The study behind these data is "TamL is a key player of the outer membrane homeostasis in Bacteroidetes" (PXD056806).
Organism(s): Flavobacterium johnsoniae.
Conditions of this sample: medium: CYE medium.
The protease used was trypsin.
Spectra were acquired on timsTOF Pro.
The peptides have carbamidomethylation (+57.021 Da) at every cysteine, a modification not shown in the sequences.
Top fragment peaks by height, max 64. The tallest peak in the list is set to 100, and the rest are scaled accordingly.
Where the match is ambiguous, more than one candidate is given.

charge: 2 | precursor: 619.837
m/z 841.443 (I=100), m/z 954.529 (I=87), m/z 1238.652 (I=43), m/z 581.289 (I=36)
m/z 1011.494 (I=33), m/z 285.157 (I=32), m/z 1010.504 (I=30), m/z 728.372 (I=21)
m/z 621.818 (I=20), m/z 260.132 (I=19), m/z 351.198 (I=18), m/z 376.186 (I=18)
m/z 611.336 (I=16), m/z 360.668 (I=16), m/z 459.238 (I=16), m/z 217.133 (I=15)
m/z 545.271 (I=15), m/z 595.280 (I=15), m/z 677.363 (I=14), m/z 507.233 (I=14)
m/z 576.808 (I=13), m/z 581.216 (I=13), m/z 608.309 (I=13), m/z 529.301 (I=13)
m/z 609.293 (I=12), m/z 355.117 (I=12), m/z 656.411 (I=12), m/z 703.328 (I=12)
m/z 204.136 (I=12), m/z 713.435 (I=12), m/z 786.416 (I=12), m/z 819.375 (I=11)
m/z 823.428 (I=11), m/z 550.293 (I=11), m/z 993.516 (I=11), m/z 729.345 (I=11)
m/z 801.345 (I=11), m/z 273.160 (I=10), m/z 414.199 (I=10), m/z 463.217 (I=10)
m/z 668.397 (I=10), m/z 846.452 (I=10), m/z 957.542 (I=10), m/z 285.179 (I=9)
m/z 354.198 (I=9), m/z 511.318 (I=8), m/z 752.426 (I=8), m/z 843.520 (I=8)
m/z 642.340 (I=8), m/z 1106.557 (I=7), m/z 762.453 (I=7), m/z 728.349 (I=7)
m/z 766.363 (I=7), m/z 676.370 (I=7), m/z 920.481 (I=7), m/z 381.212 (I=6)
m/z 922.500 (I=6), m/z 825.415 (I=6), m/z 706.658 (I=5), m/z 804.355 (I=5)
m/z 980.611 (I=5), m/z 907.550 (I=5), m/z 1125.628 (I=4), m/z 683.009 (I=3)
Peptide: NGIIIFEAFSK - 0.90
Bond coverage: 5 of 10 | Protein: Methyltransferase (BKM63_22355, A0A1J7CDG9) | Location: 130-140 | Taxon: Flavobacterium johnsoniae | Neutral mass: 1237.659 Da
Assignments:
mz,ion
381.21,y3
581.29,y5
728.37,y6
841.44,y7
954.53,y8
285.16,b3
511.32,b5
823.43,y7-H2O
611.34,parent-NH3++